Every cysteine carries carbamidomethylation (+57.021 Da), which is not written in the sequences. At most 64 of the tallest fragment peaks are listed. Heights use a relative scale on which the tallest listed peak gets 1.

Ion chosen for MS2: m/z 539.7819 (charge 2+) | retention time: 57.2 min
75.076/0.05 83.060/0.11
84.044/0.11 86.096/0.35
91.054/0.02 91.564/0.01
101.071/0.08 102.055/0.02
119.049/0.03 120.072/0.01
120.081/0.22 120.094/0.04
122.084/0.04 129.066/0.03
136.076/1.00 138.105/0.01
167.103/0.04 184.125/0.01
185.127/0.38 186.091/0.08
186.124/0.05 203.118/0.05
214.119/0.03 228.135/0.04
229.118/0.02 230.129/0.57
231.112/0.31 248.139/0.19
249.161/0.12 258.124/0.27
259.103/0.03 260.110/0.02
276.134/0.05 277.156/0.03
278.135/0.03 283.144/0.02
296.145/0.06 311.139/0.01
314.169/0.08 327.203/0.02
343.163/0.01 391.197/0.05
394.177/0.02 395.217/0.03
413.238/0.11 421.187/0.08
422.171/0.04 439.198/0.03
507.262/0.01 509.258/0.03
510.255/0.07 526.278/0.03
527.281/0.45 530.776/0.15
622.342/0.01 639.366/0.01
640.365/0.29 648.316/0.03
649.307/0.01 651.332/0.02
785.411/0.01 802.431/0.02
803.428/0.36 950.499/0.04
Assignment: QFYINVER[Label:13C(6)15N(4)] 0.99
Modified residues: a heavy SILAC label on R8
Molecular formula: C43[13C]6H73N9[15N]4O14
Share of listed intensity explained: 74%
Bond coverage: 7 of 7
Observed mass: 1077.549 Da
Stretches of unproven order: none
Identified fragments:
| m/z | ion |
|---|---|
| 185.13 | y(1) |
| 314.17 | y(2) |
| 413.24 | y(3) |
| 527.28 | y(4) |
| 640.37 | y(5) |
| 803.43 | y(6) |
| 950.50 | y(7) |
| 276.13 | b(2) |
| 439.20 | b(3) |
| 510.26 | y(4)-NH3 |
| 785.41 | y(6)-H2O |
| 258.12 | b(2)-H2O |
| 421.19 | b(3)-H2O |
| 422.17 | b(3)-NH3 |
| 648.32 | b(5)-H2O |
| 101.07 | a(1) |
| 248.14 | a(2) |
| 530.78 | prec-H2O++ |
| 186.12 | int. NV-CO |
| 214.12 | int. NV |
| 228.14 | int. IN |
| 229.12 | int. VE |
| 249.16 | int. YI-CO |
| 277.16 | int. YI |
| 283.14 | int. FY-CO |
| 311.14 | int. FY |
| 327.20 | int. INV |
| 343.16 | int. NVE |
| 391.20 | int. YIN |
| 84.04 | imm(E-H2O) |
| 86.10 | imm(L/I) |
| 102.06 | imm(E) |
| 120.08 | imm(F) |
| 136.08 | imm(Y) |

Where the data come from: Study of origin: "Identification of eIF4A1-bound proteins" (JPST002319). The sample is from Homo sapiens. The sample: strain: HEK293; material: cells; extract: streptavidin pulldown; silac mix: light naive cells vs heavy SBP-tagged eIF4A1-expressing cells. The enzyme used for digestion was trypsin. Instrument of acquisition: Q Exactive.